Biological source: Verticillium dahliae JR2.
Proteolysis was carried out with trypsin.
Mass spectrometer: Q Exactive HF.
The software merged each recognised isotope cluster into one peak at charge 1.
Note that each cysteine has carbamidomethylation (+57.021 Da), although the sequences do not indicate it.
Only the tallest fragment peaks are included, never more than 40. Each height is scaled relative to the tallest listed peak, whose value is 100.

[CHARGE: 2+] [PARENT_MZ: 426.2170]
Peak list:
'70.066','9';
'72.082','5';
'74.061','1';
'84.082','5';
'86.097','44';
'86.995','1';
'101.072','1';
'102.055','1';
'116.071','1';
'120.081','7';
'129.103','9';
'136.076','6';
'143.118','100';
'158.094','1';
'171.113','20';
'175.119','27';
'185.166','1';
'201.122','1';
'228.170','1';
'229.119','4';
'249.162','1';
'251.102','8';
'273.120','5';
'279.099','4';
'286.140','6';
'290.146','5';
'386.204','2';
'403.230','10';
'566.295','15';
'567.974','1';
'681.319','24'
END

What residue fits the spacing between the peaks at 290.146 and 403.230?
gap=113.084; residue=leucine or isoleucine (L/I); residue mass=113.084

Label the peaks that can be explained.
{"175.119": "y1", "290.146": "y2", "403.230": "y3", "566.295": "y4", "681.319": "y5", "171.113": "b2", "286.140": "b3", "158.094": "y1-NH3", "273.120": "y2-NH3", "386.204": "y3-NH3", "143.118": "a2", "201.122": "LD-CO internal", "229.119": "LD internal", "251.102": "DY-CO internal", "279.099": "DY internal", "86.097": "L/I immonium", "136.076": "Y immonium"}

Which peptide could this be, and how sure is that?
GLDYIDR
Assignment confidence: 99%

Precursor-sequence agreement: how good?
Calculated m/z 426.2165 implies an error of +1.1 ppm.

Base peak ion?
That peak, m/z 143.118, is a2: the first 2 residues (GL), charge 1+, minus CO.